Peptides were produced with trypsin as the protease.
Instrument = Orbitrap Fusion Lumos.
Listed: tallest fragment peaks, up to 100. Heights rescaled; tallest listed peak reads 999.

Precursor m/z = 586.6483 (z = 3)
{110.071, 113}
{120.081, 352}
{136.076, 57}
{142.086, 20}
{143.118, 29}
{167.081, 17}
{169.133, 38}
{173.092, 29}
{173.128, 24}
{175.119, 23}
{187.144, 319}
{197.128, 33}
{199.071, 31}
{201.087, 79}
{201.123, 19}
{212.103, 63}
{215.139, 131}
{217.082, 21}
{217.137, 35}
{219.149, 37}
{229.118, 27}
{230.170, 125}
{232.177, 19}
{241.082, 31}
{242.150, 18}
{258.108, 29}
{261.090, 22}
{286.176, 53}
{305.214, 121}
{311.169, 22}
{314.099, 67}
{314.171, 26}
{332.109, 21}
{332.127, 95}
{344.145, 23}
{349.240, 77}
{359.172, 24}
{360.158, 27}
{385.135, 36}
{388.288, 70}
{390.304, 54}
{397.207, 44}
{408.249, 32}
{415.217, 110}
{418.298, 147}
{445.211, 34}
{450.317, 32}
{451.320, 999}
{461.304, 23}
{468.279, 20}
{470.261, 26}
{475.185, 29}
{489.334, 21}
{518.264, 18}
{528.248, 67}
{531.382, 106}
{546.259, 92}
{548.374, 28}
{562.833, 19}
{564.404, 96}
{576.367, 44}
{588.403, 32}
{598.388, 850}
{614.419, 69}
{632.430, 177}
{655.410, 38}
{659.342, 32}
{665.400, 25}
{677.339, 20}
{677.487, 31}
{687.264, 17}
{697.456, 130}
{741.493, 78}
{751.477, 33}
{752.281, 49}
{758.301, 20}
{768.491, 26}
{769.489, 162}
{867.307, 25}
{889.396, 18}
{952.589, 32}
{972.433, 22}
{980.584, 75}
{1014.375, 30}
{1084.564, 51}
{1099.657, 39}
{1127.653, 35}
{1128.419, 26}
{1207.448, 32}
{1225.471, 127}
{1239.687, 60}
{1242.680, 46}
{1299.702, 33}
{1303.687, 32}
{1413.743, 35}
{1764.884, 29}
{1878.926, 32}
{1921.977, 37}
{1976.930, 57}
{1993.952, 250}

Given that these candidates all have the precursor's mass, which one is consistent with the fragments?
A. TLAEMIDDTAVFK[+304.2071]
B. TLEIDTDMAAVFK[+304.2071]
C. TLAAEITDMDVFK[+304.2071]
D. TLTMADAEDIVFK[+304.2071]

A; TLAEMIDDTAVFK[+304.2071]. Series b and y, matched ions: 10 for A, 5 for B, 5 for C and 5 for D.

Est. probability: 99%
Identified fragments: {"451.320": "y1", "598.388": "y2", "120.081": "F immonium", "187.144": "a2", "215.139": "b2", "697.456": "y3", "305.214": "cleaved tag", "415.217": "b4", "332.127": "int(AEM)", "546.259": "b5", "201.087": "int(AE)", "528.248": "b5-H2O", "314.099": "int(DDT-H2O)", "286.176": "b3", "397.207": "b4-H2O", "445.211": "int(LAEM)", "197.128": "b2-H2O", "659.342": "b6", "199.071": "int(DT-H2O)", "173.092": "int(TA)", "475.185": "int(MIDD)", "229.118": "int(ID)", "360.158": "int(MID)", "314.171": "int(LAE)", "768.491": "y4", "344.145": "int(IDD)", "261.090": "int(EM)", "972.433": "b9-H2O", "217.082": "int(DT)", "332.109": "int(DDT)", "201.123": "int(ID-CO)", "889.396": "b8", "518.264": "a5"}